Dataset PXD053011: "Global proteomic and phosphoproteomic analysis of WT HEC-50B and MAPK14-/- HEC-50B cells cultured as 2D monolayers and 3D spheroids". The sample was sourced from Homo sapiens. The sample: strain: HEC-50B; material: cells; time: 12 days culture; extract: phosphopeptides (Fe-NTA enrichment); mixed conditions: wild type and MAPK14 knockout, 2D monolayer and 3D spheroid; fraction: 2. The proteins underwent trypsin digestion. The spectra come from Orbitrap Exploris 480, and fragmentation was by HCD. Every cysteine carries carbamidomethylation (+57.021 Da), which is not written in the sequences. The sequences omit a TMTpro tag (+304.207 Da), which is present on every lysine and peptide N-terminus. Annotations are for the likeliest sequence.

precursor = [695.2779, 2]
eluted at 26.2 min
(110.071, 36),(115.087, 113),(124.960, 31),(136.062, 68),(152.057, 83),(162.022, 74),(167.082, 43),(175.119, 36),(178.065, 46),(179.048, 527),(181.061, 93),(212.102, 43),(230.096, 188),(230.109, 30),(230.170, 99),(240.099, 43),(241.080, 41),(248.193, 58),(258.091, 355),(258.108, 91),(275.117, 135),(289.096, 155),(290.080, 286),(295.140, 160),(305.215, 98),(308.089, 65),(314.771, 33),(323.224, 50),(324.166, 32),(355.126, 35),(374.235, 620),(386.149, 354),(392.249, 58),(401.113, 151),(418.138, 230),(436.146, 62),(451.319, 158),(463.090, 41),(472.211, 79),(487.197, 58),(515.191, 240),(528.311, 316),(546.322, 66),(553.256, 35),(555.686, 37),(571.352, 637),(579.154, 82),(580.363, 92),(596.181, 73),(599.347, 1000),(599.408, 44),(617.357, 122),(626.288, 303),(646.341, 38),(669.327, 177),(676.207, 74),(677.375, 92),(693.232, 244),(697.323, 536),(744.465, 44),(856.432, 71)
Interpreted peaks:
179.048,y1+ +C
308.089,y2+ +E
436.146,y3+ +Q
596.181,y4+ +C
693.232,y5+ +P
472.211,b1+ +S[Phospho]
626.288,b3+ +PG
697.323,b4+ +A
290.080,y2-H2O+
418.138,y3-H2O+
579.154,y4-NH3+
676.207,y5-NH3+
528.311,b3-H3PO4+
599.347,b4-H3PO4+
856.432,b6-H3PO4+
669.327,a4+
230.096,int. PC-CO
240.099,int. QE-H2O
258.091,int. PC
258.108,int. QE
289.096,int. CQ
386.149,int. PCQ
515.191,int. PCQE
305.215,intact tag
Leading candidate: S[Phospho]PGAPCQEC [0.99]
Elemental formula: C46[13C]7H86N13[15N]2O22PS2; Share of listed intensity explained: 61%; Source protein: E3 ubiquitin-protein ligase RNF216 (RNF216, Q9NWF9); Species: Homo sapiens